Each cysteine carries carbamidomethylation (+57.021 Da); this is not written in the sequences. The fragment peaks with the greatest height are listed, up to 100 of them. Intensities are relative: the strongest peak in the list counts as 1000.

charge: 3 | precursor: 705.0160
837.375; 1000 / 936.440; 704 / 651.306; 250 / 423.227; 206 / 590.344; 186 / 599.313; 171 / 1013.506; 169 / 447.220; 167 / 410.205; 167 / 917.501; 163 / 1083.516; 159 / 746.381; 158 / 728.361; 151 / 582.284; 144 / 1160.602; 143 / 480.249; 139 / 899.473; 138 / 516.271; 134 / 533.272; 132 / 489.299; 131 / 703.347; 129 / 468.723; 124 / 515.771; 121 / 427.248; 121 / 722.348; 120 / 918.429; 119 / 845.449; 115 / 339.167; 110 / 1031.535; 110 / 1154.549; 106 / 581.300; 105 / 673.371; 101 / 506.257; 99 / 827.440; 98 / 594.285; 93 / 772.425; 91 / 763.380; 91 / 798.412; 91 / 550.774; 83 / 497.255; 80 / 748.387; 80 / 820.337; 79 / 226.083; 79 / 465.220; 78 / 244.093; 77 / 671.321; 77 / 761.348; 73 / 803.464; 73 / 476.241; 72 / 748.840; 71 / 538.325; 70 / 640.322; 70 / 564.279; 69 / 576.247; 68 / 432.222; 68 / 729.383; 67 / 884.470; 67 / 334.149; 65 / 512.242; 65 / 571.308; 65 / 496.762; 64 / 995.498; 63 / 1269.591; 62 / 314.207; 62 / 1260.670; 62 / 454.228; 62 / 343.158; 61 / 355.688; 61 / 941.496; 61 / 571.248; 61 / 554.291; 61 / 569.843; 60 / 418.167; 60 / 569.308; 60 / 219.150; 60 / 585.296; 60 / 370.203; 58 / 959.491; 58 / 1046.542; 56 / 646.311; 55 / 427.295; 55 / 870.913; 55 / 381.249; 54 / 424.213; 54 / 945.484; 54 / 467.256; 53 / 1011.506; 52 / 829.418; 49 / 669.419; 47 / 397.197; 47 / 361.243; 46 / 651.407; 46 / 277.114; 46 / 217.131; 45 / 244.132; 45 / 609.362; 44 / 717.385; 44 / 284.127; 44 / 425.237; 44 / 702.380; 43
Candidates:
1) QNLAATFVNAFVN(+0.98)AGFGQDK 99%
Mods: deamidation on N13; Theoretical neutral mass: 2112.0276 Da; Error: -0.7 ppm; Matched intensity: 47%; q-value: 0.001; From protein: 26S proteasome non-ATPase regulatory subunit 2 homolog A (RPN1A, Q9SIV2); Location: 368-387; Organism: Arabidopsis thaliana; Measured neutral mass: 2112.026 Da; Order taken from the database: Q1-T6, G17-K20
Identified fragments: {"226.083": "b2-NH3", "244.093": "int QD", "244.132": "y2-H2O", "339.167": "b3-NH3", "343.158": "int VN(+0.98)AG", "410.205": "b4-NH3", "432.222": "int FVNA", "447.220": "y4", "468.723": "y9^2", "480.249": "b5-H2O", "581.300": "b6-H2O", "582.284": "b6-NH3", "594.285": "y5", "599.313": "b6", "651.306": "y6", "722.348": "y7", "728.361": "b7-H2O", "746.381": "b7", "820.337": "y8-NH3", "827.440": "b8-H2O", "837.375": "y8", "845.449": "b8", "870.913": "y17-NH3^2", "918.429": "y9-H2O", "936.440": "y9", "959.491": "b9", "1013.506": "b10-NH3", "1083.516": "y10", "1154.549": "y11"}

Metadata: organism=Arabidopsis thaliana. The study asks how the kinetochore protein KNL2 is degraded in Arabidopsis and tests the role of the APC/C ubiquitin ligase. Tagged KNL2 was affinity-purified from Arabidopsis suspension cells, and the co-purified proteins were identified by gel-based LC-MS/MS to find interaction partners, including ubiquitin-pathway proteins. The sample: extract: IgG bead affinity purification, in-gel tryptic digest. The sample was digested using trypsin. Acquisition was done on maXis.